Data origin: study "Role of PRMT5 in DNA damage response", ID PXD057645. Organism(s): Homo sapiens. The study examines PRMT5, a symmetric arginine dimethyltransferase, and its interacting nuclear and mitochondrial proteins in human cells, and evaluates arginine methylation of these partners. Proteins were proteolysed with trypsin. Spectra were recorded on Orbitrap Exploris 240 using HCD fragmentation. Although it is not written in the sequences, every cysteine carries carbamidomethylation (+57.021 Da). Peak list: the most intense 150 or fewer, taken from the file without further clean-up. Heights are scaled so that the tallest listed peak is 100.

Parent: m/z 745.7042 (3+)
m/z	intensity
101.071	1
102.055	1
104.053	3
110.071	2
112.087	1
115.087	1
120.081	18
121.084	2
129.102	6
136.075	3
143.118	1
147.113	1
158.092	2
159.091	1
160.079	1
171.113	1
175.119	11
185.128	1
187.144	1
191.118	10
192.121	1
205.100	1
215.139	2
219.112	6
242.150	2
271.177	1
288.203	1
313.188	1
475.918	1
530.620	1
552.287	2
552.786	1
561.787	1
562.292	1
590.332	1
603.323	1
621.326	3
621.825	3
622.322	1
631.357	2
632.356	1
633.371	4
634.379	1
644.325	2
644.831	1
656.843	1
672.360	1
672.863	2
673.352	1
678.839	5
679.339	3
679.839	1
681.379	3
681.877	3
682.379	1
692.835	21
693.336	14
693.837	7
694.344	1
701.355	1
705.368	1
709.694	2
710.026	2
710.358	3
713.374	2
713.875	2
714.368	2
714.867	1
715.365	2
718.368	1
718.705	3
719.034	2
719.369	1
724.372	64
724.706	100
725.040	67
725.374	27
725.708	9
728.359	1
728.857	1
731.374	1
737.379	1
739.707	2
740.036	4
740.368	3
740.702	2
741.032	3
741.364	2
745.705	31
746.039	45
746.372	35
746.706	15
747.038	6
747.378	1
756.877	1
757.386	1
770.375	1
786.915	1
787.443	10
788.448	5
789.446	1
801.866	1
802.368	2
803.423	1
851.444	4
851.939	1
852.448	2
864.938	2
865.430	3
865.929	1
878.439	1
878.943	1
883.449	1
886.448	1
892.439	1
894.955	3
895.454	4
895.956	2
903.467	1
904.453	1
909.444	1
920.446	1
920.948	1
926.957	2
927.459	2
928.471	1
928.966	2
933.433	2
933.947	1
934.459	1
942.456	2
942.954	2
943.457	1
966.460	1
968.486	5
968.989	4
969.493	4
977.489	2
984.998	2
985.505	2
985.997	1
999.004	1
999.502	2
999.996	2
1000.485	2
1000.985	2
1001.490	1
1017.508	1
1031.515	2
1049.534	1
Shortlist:
1. AFFSEVERRFDAM(ox)PFTLR (very high, 99%)
Modified residues: oxidation on M13 | Monoisotopic mass: 2234.0943 Da | Precursor error: -1.6 ppm | Matched intensity: 76% | Backbone bonds with an ion: 9 of 17 | Source protein: Proliferation-associated protein 2G4 (PA2G4, Q9UQ80) | Position in protein: 264-281 | Protein's organism: Homo sapiens | Precursor neutral mass: 2234.091 Da | Order taken from the database: A1-F2, F3-E7, F10-D11, P14-T16
Ion assignments: y1 175.119, y2 288.203, y5 633.371, y7 851.444, y11^2 713.374, b2 219.112, b8 966.460, b9^2 561.787, b11^2 692.835, b12^2 728.359, b13^2 801.866, y1-NH3 158.092, y2-NH3 271.177, y7-CH4SO 787.443, y9-CH4SO 1049.534, y11-CH4SO^2 681.379, y15-NH3^2 926.957, y16-NH3^2 1000.485, a2 191.118, precursor-CH4SO^3 724.372, precursor-H2O^3 739.707, precursor-NH3^3 740.036, precursor^3 745.705, immonium E 102.055, immonium M 104.053, immonium R-NH3 112.087, immonium F 120.081, immonium F iso1 121.084, a2 iso1 192.121, b9^2 iso1 562.292, y5 iso1 634.379, y11-CH4SO^2 iso1 681.877, y11-CH4SO^2 iso2 682.379, b11^2 iso1 693.336, b11^2 iso2 693.837, b11^2 iso3 694.344, y11^2 iso1 713.875, precursor-CH4SO^3 iso1 724.706, precursor-CH4SO^3 iso2 725.040, precursor-CH4SO^3 iso3 725.374, b12^2 iso1 728.857, precursor-NH3^3 iso1 740.368, precursor-NH3^3 iso2 740.702, precursor-NH3^3 iso3 741.032, precursor^3 iso1 746.039, precursor^3 iso2 746.372, precursor^3 iso3 746.706, y7-CH4SO iso1 788.448, y7-CH4SO iso2 789.446, b13^2 iso1 802.368, y7 iso1 852.448, y15-NH3^2 iso1 927.459, y16-NH3^2 iso1 1000.985, y16-NH3^2 iso2 1001.490